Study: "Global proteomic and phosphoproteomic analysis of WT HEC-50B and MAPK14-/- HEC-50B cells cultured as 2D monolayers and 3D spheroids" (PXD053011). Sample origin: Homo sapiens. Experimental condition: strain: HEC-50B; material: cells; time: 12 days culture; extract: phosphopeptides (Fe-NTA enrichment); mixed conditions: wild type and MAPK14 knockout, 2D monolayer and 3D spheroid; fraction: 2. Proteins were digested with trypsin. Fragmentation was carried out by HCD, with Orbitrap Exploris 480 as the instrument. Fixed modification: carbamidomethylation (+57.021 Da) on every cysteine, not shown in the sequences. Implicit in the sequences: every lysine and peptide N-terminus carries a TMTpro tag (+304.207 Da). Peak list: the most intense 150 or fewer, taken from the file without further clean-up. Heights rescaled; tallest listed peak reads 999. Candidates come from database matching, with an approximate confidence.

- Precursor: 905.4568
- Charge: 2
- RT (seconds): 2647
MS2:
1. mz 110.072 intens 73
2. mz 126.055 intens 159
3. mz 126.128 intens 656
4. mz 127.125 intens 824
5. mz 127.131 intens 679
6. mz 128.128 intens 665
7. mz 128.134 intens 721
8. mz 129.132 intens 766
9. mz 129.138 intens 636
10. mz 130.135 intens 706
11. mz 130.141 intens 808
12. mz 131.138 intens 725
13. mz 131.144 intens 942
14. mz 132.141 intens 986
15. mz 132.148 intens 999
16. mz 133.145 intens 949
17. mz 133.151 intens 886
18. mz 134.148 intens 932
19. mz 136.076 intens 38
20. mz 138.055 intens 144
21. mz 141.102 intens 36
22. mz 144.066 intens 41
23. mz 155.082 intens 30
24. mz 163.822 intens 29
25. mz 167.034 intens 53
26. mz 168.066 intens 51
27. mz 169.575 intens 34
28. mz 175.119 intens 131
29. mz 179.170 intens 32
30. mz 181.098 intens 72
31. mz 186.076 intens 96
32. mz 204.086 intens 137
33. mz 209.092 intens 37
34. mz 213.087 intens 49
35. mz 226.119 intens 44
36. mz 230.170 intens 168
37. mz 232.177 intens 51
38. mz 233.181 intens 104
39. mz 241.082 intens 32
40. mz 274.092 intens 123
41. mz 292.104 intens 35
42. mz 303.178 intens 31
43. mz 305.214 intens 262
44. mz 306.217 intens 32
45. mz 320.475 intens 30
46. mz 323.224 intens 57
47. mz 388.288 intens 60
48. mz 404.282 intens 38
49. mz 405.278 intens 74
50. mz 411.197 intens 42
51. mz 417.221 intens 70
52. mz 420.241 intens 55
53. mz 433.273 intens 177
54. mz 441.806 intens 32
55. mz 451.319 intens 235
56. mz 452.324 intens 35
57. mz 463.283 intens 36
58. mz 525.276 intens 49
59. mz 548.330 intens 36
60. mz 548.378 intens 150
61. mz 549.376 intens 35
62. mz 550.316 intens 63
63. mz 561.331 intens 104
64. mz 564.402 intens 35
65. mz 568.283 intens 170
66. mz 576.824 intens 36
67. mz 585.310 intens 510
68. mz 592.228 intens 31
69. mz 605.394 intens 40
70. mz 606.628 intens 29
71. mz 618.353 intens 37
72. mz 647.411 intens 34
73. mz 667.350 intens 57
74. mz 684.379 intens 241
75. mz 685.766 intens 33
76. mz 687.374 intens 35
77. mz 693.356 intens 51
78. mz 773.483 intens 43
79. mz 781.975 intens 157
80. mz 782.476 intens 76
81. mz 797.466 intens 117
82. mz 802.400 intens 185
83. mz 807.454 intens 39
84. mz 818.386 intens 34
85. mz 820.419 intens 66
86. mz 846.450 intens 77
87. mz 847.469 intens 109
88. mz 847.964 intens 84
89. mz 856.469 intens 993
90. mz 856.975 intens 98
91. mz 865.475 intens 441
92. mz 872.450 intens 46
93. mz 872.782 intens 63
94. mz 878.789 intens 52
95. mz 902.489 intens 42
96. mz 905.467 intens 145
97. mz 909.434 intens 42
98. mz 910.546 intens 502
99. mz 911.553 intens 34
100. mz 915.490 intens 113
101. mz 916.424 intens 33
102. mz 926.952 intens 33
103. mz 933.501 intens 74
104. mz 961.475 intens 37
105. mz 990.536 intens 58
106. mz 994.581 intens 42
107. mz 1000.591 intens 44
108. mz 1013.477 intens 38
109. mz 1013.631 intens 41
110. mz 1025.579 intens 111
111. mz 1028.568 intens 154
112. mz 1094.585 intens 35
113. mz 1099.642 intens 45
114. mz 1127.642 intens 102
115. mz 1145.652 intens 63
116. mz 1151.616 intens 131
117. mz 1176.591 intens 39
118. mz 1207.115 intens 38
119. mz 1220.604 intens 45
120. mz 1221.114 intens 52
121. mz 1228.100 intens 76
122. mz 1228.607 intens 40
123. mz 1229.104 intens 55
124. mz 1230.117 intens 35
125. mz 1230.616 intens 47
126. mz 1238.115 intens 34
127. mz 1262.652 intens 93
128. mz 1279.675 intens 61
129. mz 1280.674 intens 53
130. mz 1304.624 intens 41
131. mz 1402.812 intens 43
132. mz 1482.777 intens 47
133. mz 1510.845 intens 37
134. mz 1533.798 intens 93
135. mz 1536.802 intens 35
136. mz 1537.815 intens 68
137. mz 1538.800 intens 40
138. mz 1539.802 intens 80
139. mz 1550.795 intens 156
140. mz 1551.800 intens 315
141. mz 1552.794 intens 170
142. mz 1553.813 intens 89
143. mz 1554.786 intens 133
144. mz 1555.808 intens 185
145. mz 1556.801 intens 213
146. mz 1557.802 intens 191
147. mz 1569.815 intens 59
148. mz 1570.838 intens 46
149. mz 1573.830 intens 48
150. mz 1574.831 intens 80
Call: QQGS[+79.9663]DLIVPAGGQR (90%)
Mods: phosphorylation on S4
Calculated monoisotopic mass: 1808.9107 Da
Precursor error: -6.4 ppm
Matched intensity: 70%
Organism: Homo sapiens
Precursor neutral mass: 1808.899 Da
Specificity: one end was not made by the enzyme
Fragment assignments: 126.13 reporter, 127.13 reporter, 127.13 reporter, 128.13 reporter, 128.13 reporter, 129.13 reporter, 129.14 reporter, 130.14 reporter, 130.14 reporter, 131.14 reporter, 131.14 reporter, 132.14 reporter, 132.15 reporter, 133.15 reporter, 133.15 reporter, 134.15 reporter, 175.12 y1, 226.12 internal PAG, 303.18 y2, 305.21 cleaved tag, 306.22 cleaved tag 13C, 405.28 a1, 411.20 internal PAGGQ, 417.22 y4, 433.27 b1, 561.33 b2, 568.28 y6-NH3, 585.31 y6, 618.35 b3, 667.35 y7-NH3, 684.38 y7, 687.37 b4-H3PO4, 797.47 y8, 802.40 b5-H3PO4, 856.47 precursor-H3PO4++, 856.98 precursor-H3PO4++ 13C, 905.47 precursor++, 910.55 y9, 911.55 y9 13C, 915.49 b6-H3PO4, 1025.58 y10, 1028.57 b7-H3PO4, 1094.59 y11-H3PO4, 1127.64 b8-H3PO4, 1151.62 y12-H3PO4, 1279.68 y13-H3PO4, 1280.67 y13-H3PO4 13C